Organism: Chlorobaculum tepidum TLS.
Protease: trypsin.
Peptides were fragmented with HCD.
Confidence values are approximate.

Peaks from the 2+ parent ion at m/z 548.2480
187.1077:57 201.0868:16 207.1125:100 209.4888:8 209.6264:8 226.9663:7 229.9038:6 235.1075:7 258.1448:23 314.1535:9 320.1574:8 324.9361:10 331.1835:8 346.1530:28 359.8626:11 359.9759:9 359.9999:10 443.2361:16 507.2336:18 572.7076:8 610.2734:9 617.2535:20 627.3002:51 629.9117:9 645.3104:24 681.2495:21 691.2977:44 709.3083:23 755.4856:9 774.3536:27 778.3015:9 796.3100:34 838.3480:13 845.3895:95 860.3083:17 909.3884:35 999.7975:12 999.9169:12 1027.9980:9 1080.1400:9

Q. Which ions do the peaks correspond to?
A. b2 = 187.1077, b3 = 258.1448, y4-CH4SO = 443.2361, y4 = 507.2336, y5-CH4SO = 645.3104, y5 = 709.3083, y6-CH4SO = 774.3536, y6 = 838.3480, y7-CH4SO = 845.3895, y7 = 909.3884

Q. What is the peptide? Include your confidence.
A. SVAEW[+15.9949]NAM[+15.9949]R
Match probability: 90%

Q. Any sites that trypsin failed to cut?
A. None.